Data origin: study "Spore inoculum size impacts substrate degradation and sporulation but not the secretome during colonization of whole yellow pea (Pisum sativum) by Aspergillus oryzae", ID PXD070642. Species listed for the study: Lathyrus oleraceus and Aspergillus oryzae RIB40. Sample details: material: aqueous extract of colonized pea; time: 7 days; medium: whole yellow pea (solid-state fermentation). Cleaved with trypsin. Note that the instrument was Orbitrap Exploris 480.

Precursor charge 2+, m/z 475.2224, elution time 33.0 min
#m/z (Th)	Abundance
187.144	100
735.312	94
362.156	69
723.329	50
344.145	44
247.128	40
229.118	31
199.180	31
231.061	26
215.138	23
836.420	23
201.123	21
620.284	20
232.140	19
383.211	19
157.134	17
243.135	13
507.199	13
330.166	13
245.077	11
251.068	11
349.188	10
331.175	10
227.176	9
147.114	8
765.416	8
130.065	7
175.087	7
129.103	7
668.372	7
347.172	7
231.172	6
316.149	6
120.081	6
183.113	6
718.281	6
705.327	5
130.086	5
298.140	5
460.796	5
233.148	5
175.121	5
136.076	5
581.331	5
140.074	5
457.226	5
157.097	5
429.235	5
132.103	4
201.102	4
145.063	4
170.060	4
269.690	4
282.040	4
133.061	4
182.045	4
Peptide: TLDLC[+57.0215]DGR, near certain, 99%
PTMs: carbamidomethylation on C5; Elemental formula: C37H64N12O15S; Theoretical neutral mass: 948.4335 Da; Mass error: -3.4 ppm; Intensity explained: 34%; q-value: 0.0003; Taxon: Aspergillus oryzae; Residues the ladder does not order: T1-L2
Peak identities: 175.121 (y1) | 187.144 (a2) | 215.138 (b2) | 232.140 (y2) | 330.166 (b3) | 347.172 (y3) | 507.199 (y4) | 620.284 (y5) | 718.281 (y6-NH3) | 735.312 (y6)